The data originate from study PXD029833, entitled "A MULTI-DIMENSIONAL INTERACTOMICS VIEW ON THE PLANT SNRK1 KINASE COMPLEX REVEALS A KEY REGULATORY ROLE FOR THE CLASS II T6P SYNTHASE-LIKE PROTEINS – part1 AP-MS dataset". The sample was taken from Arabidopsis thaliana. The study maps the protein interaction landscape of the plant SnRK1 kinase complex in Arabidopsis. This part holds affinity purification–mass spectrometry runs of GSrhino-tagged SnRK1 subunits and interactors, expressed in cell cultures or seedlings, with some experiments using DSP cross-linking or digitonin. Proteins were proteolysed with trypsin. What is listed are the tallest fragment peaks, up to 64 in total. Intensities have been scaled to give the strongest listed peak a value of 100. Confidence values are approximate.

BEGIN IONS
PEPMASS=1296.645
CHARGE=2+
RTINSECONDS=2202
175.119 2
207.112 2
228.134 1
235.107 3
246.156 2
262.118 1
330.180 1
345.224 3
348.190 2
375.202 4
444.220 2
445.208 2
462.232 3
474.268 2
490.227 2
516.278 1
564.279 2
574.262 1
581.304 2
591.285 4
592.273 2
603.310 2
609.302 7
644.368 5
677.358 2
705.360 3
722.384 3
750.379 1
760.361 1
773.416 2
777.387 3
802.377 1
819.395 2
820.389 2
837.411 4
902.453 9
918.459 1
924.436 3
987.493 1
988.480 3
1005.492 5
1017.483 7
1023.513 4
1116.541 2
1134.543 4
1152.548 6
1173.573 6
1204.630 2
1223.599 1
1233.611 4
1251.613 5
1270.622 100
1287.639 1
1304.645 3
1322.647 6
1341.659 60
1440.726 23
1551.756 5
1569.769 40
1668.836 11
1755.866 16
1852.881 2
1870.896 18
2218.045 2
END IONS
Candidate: SFLNFLDSVEVAPGVDEEGLEVAR 0.99
Modifications: none | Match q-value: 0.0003 | Observed mass: 2591.275 Da | Order not fixed by the main ion series: S1-F2, G19-L20
Identified fragments: 175.12 -> y1 | 207.11 -> a2 | 228.13 -> int LN | 235.11 -> b2 | 246.16 -> y2 | 262.12 -> int NF | 330.18 -> b3-H2O | 345.22 -> y3 | 348.19 -> b3 | 375.20 -> int FLN | 444.22 -> b4-H2O | 445.21 -> b4-NH3 | 462.23 -> b4 | 474.27 -> y4 | 490.23 -> int NFLD | 581.30 -> a5 | 591.29 -> b5-H2O | 592.27 -> b5-NH3 | 609.30 -> b5 | 644.37 -> y6 | 705.36 -> b6-NH3 | 722.38 -> b6 | 773.42 -> y7 | 819.40 -> b7-H2O | 820.39 -> b7-NH3 | 837.41 -> b7 | 902.45 -> y8 | 924.44 -> b8 | 1005.49 -> b9-H2O | 1017.48 -> y9 | 1023.51 -> b9 | 1116.54 -> y10 | 1134.54 -> b10-H2O | 1152.55 -> b10 | 1173.57 -> y11 | 1233.61 -> b11-H2O | 1251.61 -> b11 | 1270.62 -> y12 | 1287.64 -> precursor-H2O++ | 1304.65 -> b12-H2O | 1322.65 -> b12 | 1341.66 -> y13 | 1440.73 -> y14 | 1551.76 -> y15-H2O | 1569.77 -> y15 | 1668.84 -> y16 | 1755.87 -> y17 | 1852.88 -> y18-H2O | 1870.90 -> y18